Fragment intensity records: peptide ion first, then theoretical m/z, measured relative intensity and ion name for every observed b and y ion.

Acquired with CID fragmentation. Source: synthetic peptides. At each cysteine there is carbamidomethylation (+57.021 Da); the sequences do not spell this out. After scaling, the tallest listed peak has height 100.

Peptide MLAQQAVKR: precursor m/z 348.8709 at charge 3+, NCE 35
    peak 245.1318 I=13 b2
    peak 365.2219 I=3 y6^2
    peak 400.7405 I=100 y7^2
    peak 457.2825 I=48 y8^2
    peak 473.3195 I=2 y4

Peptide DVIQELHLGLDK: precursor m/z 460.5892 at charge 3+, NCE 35
    peak 188.1155 I=5 y3^2
    peak 215.1026 I=40 b2
    peak 216.6263 I=3 y4^2
    peak 328.1867 I=9 b3
    peak 341.6978 I=5 y6^2
    peak 398.2398 I=9 y7^2
    peak 432.2453 I=5 y4
    peak 526.7904 I=83 y9^2
    peak 545.3293 I=3 y5
    peak 583.3324 I=100 y10^2

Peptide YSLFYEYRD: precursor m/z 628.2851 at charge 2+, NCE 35
    peak 251.1026 I=9 b2
    peak 290.1459 I=5 y2
    peak 364.1867 I=8 b3
    peak 453.2092 I=20 y3
    peak 503.2375 I=12 y7^2
    peak 511.2551 I=17 b4
    peak 561.7664 I=21 b8^2
    peak 582.2518 I=37 y4
    peak 674.3184 I=6 b5
    peak 745.3151 I=100 y5
    peak 803.3610 I=6 b6
    peak 892.3835 I=61 y6
    peak 966.4244 I=3 b7
    peak 1005.4677 I=35 y7
    peak 1092.4996 I=6 y8

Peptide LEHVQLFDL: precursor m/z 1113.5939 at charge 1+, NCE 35
    peak 380.1928 I=11 b3
    peak 394.1973 I=3 y3
    peak 479.2613 I=20 b4
    peak 607.3198 I=35 b5
    peak 635.3399 I=8 y5
    peak 720.4039 I=73 b6
    peak 734.4083 I=2 y6
    peak 867.4723 I=100 b7
    peak 871.4672 I=34 y7
    peak 982.4993 I=93 b8
    peak 1000.5098 I=4 y8

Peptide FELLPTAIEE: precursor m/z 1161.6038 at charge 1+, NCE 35
    peak 390.1871 I=2 y3
    peak 461.2242 I=2 y4
    peak 503.2864 I=3 b4
    peak 659.3246 I=100 y6
    peak 701.3868 I=4 b6
    peak 772.4087 I=69 y7
    peak 885.4928 I=67 y8
    peak 1014.5353 I=35 y9

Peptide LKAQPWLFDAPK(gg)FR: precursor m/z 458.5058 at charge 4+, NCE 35
    peak 157.1153 I=2 b3^2
    peak 175.1190 I=9 y1
    peak 221.1446 I=1 b4^2
    peak 242.1863 I=8 b2
    peak 244.8099 I=1 y5^3
    peak 269.6710 I=5 b5^2
    peak 282.6663 I=2 y3^2
    peak 313.2234 I=3 b3
    peak 322.1874 I=13 y2
    peak 331.1927 I=65 y4^2
    peak 332.1750 I=14 y7^3
    peak 362.7107 I=68 b6^2
    peak 366.7112 I=53 y5^2
    peak 369.8697 I=14 y8^3
    peak 419.2527 I=43 b7^2
    peak 424.2247 I=25 y6^2
    peak 431.8961 I=3 y9^3
    peak 441.2820 I=34 b4
    peak 464.2471 I=2 y10^3
    peak 492.7869 I=4 b8^2
    peak 497.7589 I=100 y7^2
    peak 503.9453 I=4 b12^3
    peak 506.9333 I=1 y11^3
    peak 530.6123 I=5 y12^3
    peak 538.3348 I=5 b5
    peak 550.3004 I=23 b9^2
    peak 552.9681 I=1 b13^3
    peak 554.3009 I=97 y8^2
    peak 564.3253 I=11 y3
    peak 573.3106 I=22 y13^3
    peak 585.8190 I=12 b10^2
    peak 647.3406 I=13 y9^2
    peak 661.3780 I=27 y4
    peak 695.8669 I=7 y10^2
    peak 724.4141 I=8 b6
    peak 732.4152 I=8 y5
    peak 837.4981 I=4 b7
    peak 847.4421 I=9 y6

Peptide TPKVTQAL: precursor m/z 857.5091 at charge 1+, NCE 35
    peak 327.2027 I=6 b3
    peak 426.2711 I=30 b4
    peak 432.2453 I=2 y4
    peak 527.3188 I=15 b5
    peak 531.3137 I=2 y5
    peak 655.3774 I=49 b6
    peak 659.4086 I=76 y6
    peak 726.4145 I=100 b7
    peak 756.4614 I=3 y7